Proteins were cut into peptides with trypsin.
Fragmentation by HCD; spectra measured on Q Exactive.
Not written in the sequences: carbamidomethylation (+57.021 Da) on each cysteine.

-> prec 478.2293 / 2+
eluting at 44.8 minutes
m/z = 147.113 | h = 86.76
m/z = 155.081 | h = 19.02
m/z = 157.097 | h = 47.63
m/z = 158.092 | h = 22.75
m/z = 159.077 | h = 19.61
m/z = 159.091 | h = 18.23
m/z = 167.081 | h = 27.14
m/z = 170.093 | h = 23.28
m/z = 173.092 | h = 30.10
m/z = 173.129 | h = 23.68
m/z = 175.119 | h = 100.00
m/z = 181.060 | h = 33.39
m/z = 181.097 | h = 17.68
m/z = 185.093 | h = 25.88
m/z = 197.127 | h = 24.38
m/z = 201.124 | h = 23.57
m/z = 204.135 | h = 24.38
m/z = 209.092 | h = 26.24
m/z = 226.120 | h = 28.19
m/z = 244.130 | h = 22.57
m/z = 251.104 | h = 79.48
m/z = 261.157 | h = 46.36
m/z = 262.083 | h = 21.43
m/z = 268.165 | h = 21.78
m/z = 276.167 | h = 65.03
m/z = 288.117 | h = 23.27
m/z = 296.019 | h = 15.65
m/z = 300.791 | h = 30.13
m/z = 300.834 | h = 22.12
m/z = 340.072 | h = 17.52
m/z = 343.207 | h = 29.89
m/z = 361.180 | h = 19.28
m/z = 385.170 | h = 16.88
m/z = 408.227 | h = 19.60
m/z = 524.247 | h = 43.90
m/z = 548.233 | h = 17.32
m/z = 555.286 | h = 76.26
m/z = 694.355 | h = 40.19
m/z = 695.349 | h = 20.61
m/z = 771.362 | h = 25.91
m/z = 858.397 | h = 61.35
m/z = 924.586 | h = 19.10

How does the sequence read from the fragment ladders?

Precursor neutral mass is 954.444 Da (m/z 478.2293, charge state 2+).

y series | from C-terminus | start H2O + H+ (19.018):
y1 147.113: +128.095 = K
y2 261.157: +114.044 = N
y3 408.227: +147.070 = F
y 771.362: +363.135 = a stretch that the mass alone does not identify
y 858.397: +87.035 = S
From: last y ion; to: whole peptide (MH+); difference: 97.05 = P

b series from the N-terminal end, starting value H+ (1.007):
b2 185.093: +184.086 = a gap that may be P + S (this step gives no order)
b4 385.170: +200.077 = a gap that may be A + E (this step gives no order)
b5 548.233: +163.063 = Y
Last b ion to MH+ minus water: 389.21 = a stretch that the mass alone does not identify

These steps get as far as PS[200.077 Da]YFNK, leaving the gaps open.

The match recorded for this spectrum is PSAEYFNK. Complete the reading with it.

Gap 200.077 -> AE (200.080)
Its calculated mass is 954.445 Da, and the precursor gives 954.444.

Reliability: secure, 99%
Marked peaks: 147.113 is y(1); 261.157 is y(2); 408.227 is y(3); 771.362 is y(6); 858.397 is y(7); 185.093 is b(2); 385.170 is b(4); 548.233 is b(5); 244.130 is y(2)-NH3; 167.081 is b(2)-H2O; 157.097 is a(2); 288.117 is internal-SAE